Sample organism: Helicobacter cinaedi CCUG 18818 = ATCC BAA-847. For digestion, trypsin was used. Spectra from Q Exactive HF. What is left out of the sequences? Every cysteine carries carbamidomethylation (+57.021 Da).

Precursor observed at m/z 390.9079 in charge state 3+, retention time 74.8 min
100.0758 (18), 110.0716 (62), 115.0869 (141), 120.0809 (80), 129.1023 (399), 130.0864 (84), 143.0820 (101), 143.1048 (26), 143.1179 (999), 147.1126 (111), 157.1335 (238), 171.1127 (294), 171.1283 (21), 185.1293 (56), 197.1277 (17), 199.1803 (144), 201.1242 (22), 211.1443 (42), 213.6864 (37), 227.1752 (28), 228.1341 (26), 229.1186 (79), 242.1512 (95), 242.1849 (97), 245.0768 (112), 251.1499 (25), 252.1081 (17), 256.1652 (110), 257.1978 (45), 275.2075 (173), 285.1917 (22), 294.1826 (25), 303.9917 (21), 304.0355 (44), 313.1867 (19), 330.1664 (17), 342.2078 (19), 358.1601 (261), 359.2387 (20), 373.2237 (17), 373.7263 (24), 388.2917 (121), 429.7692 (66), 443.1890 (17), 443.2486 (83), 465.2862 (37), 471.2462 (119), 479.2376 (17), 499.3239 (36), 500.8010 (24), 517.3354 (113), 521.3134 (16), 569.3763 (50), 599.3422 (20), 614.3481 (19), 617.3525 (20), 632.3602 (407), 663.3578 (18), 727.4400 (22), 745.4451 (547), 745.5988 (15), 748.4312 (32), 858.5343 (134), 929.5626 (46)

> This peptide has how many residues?
Residue count: 11.

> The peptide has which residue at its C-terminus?
K (lysine).

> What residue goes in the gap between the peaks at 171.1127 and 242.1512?
Gap: 71.0385 | Match: alanine (A) | Residue mass: 71.0371

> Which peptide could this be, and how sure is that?
AVAAIIDELKK (99%)

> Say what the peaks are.
y1 at 147.1126, y2 at 275.2075, y3 at 388.2917, y4 at 517.3354, y5 at 632.3602, y6 at 745.4451, y6++ at 373.2237, y7 at 858.5343, y7++ at 429.7692, y8 at 929.5626, y8++ at 465.2862, y9++ at 500.8010, b2 at 171.1127, b3 at 242.1512, b4 at 313.1867, y1-H2O at 129.1023, y1-NH3 at 130.0864, y2-H2O at 257.1978, y4-H2O at 499.3239, y5-H2O at 614.3481, y6-H2O at 727.4400, a2 at 143.1179, a4 at 285.1917, internal-AA-CO at 115.0869, internal-AA at 143.0820, internal-AI-CO at 157.1335, internal-AI at 185.1293, internal-II-CO at 199.1803, internal-ID-CO at 201.1242, internal-II at 227.1752, internal-ID at 229.1186, internal-LK at 242.1849, internal-DE at 245.0768, internal-AAI at 256.1652, internal-IDE at 358.1601, internal-IIDE at 471.2462